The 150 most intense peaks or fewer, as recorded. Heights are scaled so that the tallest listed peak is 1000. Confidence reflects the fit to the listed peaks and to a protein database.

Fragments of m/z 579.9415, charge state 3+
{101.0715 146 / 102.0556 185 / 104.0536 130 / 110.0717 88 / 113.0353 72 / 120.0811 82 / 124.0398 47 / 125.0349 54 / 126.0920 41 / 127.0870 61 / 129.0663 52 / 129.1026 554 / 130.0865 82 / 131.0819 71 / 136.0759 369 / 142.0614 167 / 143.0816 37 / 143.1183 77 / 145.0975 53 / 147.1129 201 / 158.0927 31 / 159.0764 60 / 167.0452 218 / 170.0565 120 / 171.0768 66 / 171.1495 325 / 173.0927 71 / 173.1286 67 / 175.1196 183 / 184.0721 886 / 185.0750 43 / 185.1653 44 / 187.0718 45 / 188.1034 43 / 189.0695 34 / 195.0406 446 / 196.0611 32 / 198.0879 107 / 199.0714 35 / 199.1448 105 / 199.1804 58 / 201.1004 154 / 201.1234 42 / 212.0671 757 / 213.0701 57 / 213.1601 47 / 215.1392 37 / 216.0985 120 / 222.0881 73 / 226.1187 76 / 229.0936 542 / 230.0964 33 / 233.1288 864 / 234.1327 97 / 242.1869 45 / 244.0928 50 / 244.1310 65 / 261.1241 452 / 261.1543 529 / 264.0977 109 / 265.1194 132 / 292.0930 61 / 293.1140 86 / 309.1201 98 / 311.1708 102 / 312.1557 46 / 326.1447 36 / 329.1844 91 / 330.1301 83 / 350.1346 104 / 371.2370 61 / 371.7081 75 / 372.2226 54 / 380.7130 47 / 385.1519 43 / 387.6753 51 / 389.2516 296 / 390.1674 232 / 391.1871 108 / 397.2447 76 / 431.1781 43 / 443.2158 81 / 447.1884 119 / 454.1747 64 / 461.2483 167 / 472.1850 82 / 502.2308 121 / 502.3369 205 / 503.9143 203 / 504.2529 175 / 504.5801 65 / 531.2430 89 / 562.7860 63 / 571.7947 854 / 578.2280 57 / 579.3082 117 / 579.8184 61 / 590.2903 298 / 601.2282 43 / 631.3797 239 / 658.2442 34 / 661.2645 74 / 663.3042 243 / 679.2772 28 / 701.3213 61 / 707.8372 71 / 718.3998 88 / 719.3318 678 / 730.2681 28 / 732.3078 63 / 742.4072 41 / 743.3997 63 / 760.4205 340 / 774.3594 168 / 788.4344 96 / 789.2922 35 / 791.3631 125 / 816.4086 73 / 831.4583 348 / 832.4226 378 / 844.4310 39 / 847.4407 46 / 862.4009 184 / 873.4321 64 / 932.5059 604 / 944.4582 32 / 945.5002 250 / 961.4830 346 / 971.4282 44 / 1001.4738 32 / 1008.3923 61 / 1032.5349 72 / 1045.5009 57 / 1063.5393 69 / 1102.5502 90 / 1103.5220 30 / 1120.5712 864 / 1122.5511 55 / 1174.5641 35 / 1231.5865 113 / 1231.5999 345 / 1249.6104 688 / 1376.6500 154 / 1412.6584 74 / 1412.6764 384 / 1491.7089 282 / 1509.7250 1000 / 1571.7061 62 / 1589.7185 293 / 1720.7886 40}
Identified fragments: 147.1129 (y1 +K); 261.1543 (y2 +N); 131.0819 (y2 2+); 389.2516 (y3 +K); 502.3369 (y4 +I); 631.3797 (y5 +E); 760.4205 (y6 +E); 380.7130 (y6 2+); 831.4583 (y7 +A); 932.5059 (y8 +T); 1063.5393 (y9 +M); 1120.5712 (y10 +G); 1249.6104 (y11 +E); 1412.6764 (y12 +Y); 1509.7250 (y13 +P); 503.9143 (y13 3+); 229.0936 (b2 +NN); 326.1447 (b3 +P); 129.1026 (y1-H2O); 130.0865 (y1-NH3); 244.1310 (y2-NH3); 372.2226 (y3-NH3); 742.4072 (y6-H2O); 743.3997 (y6-NH3); 371.7081 (y6-H2O 2+); 1102.5502 (y10-H2O); 1231.5999 (y11-H2O); 1491.7089 (y13-H2O); 212.0671 (b2-NH3); 309.1201 (b3-NH3); 472.1850 (b4-NH3); 601.2282 (b5-NH3); 658.2442 (b6-NH3); 789.2922 (b7-NH3); 201.1004 (a2); 145.0975 (internal-TA-CO); 159.0764 (internal-EG-CO); 173.0927 (internal-TA); 187.0718 (internal-EG); 189.0695 (internal-GM); 233.1288 (internal-PY-CO); 242.1869 (internal-IK); 261.1241 (internal-PY); 265.1194 (internal-YE-CO); 293.1140 (internal-YE); 330.1301 (internal-AEE); 350.1346 (internal-YEG); 390.1674 (internal-PYE); 431.1781 (internal-TAEE); 443.2158 (internal-AEEI); 447.1884 (internal-PYEG); 578.2280 (internal-PYEGM); 679.2772 (internal-PYEGMT); 102.0556 (immonium E); 104.0536 (immonium M); 136.0759 (immonium Y); 213.0701 (b2-NH3 13C); 230.0964 (b2 13C); 234.1327 (internal-PY-CO 13C); 504.2529 (y13 3+ 13C)
Top candidate: NNPYEGMTAEEIKNK
Posterior probability: 99%
Mods: none
Molecular formula: C73H116N20O27S
Monoisotopic mass: 1736.8039 Da
Mass error: -0.7 ppm
Matched intensity: 54%
Bond coverage: 13 of 14
From protein: STI1 domain-containing protein (Tb06.4F7.320, Q585Z8)
Organism: Trypanosoma brucei
Measured neutral mass: 1736.803 Da
Stretches of unproven order: none

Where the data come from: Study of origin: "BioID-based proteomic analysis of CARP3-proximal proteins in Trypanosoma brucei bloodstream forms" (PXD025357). The sample derives from Trypanosoma brucei. The protein sample was treated with trypsin for digestion. Data acquired on Q Exactive. Note that fragments of known charge are reported as if singly charged.